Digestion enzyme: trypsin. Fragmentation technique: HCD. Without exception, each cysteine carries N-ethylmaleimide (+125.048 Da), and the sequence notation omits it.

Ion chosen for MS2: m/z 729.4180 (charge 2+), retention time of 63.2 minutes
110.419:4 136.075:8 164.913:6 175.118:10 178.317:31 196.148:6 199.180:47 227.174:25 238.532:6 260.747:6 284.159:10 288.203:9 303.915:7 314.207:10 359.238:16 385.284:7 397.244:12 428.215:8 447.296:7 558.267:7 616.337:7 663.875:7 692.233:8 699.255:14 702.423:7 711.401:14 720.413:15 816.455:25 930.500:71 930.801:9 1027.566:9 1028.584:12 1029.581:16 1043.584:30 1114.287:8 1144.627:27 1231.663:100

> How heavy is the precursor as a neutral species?
From (m/z − 1.00728) × 2 we get 1456.821 Da.

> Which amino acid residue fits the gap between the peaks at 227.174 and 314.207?
The gap amounts to 87.033; the matching residue is serine (S) at residue mass 87.032.

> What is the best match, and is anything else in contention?
ILSTLNNTELAIR
Probability correct: 0.99

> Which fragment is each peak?
175.118 -> y1 | 199.180 -> a2 | 227.174 -> b2 | 288.203 -> y2 | 314.207 -> b3 | 359.238 -> y3 | 397.244 -> b4-H2O | 616.337 -> y11++ | 663.875 -> y12-H2O++ | 702.423 -> y6 | 720.413 -> prec-H2O++ | 816.455 -> y7 | 930.500 -> y8 | 1043.584 -> y9 | 1144.627 -> y10 | 1231.663 -> y11

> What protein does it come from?
Clathrin heavy chain (FGENESH: predicted gene_5.177, A0A0K3CHW1, Rhodotorula toruloides), residues 350 to 362 (other genes whose proteins hold it: 2).

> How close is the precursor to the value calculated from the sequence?
A theoretical m/z of 729.4197 puts the error at -2.4 ppm.

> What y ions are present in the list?
y1, y2, y3, y6, y7, y8, y9, y10 and y11.